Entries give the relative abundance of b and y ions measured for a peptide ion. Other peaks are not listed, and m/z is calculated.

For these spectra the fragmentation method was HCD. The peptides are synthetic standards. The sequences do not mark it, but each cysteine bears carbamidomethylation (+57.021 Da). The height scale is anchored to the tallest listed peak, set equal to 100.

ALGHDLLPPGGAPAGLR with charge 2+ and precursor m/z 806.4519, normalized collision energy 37
175.12	17	y1
185.13	2	b2
345.22	27	y3
379.21	6	b4
494.24	23	b5
513.31	4	y5
607.32	23	b6
698.39	5	y8
720.40	4	b7
795.45	11	y9
892.50	100	y10
1005.58	13	y11
1118.67	8	y12
1233.69	8	y13

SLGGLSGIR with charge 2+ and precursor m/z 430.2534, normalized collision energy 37
175.12	15	y1
201.12	13	b2
258.14	5	b3
288.20	1	y2
315.17	3	b4
345.22	5	y3
432.26	17	y4
545.34	4	y5
602.36	10	y6
659.38	100	y7

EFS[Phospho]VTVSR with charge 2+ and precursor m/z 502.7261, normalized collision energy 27
175.12	5	y1
262.15	26	y2
277.12	4	b2
361.22	25	y3
438.20	2	y7^2
444.12	1	b3
462.27	100	y4
561.34	10	y5
728.33	12	y6

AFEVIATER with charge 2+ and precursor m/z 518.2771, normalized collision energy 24
175.12	4	y1
219.11	73	b2
295.17	4	y5^2
304.16	5	y2
348.16	61	b3
405.21	24	y3
409.22	5	y7^2
447.22	35	b4
476.25	71	y4
482.76	7	y8^2
560.31	9	b5
589.33	100	y5
631.34	4	b6
688.40	67	y6
817.44	89	y7
964.51	1	y8

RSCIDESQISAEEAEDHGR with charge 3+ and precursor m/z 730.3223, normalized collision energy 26
369.20	17	y3
488.71	17	b8^2
545.25	33	b9^2
550.73	50	y10^2
588.77	33	b10^2
607.28	17	y11^2
613.27	33	y5
632.28	17	b5
684.31	50	y6
761.32	33	b6
813.35	50	y7
942.39	50	y8
976.42	100	b8
1013.43	33	y9
1089.50	33	b9
1100.46	67	y10

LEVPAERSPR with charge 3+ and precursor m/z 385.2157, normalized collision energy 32
175.12	5	y1
243.13	24	b2
258.16	8	y4^2
272.17	3	y2
322.68	1	y5^2
358.20	3	y6^2
359.20	5	y3
406.72	100	y7^2
456.26	86	y8^2
515.30	1	y4
520.78	53	y9^2
715.38	2	y6
812.44	6	y7

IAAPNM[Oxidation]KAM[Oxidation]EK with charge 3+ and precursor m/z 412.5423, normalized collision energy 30
147.11	6	y1
185.13	17	b2
256.17	3	b3
276.16	3	y2
423.19	3	y3
442.20	2	y7^2
490.73	100	y8^2
526.25	11	y9^2
561.77	1	y10^2
883.40	4	y7
980.45	8	y8

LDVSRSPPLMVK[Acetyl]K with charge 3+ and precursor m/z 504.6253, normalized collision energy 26
147.11	10	y1
229.12	19	b2
274.17	2	y4^2
317.22	10	y2
329.68	3	b6^2
378.21	9	b7^2
379.24	1	y6^2
416.29	10	y3
426.73	12	b8^2
427.76	11	y7^2
483.27	5	b9^2
547.33	21	y4
592.84	33	y10^2
642.38	84	y11^2
658.35	11	b6
660.41	11	y5
699.89	100	y12^2
757.46	18	y6
854.52	1	y7
965.54	5	b9

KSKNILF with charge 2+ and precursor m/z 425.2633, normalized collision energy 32
166.09	100	y1
216.13	15	b2
279.17	31	y2
286.18	20	b5^2
342.72	11	b6^2
344.23	13	b3
458.27	10	b4
571.36	85	b5
634.39	3	y5
684.44	26	b6
721.42	13	y6

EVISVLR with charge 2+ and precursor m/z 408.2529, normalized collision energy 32
175.12	39	y1
229.12	9	b2
288.20	16	y2
387.27	16	y3
474.30	100	y4
587.39	58	y5
686.46	2	y6

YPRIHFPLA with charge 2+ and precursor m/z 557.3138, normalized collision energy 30
203.14	9	y2
261.12	1	b2
300.19	91	y3
334.19	15	b5^2
407.72	55	b6^2
417.22	3	b3
447.26	17	y4
456.25	62	b7^2
475.78	6	y8^2
512.79	37	b8^2
530.31	3	b4
584.32	1	y5
667.37	43	b5
814.44	100	b6
853.50	2	y7
950.56	3	y8